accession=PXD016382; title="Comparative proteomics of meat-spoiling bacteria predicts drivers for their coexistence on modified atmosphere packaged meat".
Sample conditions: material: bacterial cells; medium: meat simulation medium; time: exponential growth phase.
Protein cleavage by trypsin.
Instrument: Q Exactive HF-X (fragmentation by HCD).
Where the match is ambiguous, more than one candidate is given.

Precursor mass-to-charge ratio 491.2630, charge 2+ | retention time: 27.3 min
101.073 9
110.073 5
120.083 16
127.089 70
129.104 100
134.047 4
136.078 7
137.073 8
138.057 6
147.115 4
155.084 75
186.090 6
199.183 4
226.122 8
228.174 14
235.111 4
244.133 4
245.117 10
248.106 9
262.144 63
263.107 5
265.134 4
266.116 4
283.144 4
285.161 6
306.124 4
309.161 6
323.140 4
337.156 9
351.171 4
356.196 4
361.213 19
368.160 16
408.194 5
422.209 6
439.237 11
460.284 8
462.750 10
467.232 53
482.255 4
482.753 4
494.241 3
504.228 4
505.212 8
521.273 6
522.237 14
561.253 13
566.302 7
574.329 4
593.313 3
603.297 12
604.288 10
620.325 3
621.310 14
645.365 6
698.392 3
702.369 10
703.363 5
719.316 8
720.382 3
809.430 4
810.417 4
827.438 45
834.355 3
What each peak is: y1 134.05; y2 262.14; y3 361.21; y4 460.28; y5 574.33; y6 645.37; y8 827.44; y9++ 462.75; b2 155.08; b3 266.12; b4 337.16; b5 408.19; b6 522.24; b7 621.31; b8 720.38; y2-H2O 244.13; y2-NH3 245.12; y7-H2O 698.39; y8-H2O 809.43; y8-NH3 810.42; b2-H2O 137.07; b3-H2O 248.11; b6-H2O 504.23; b6-NH3 505.21; b7-H2O 603.30; b7-NH3 604.29; b8-H2O 702.37; a2 127.09; a4 309.16; a6 494.24; a7 593.31; precursor-H2O++ 482.26; precursor-NH3++ 482.75; AN internal 186.09; VK internal 228.17; ANV internal 285.16; PQ[-17.0265]AA internal 351.17; AANV internal 356.20; Q[-17.0265]AAN internal 368.16
Rank 1: GPQ[-17.0265]AANVVKD
Match probability: 75%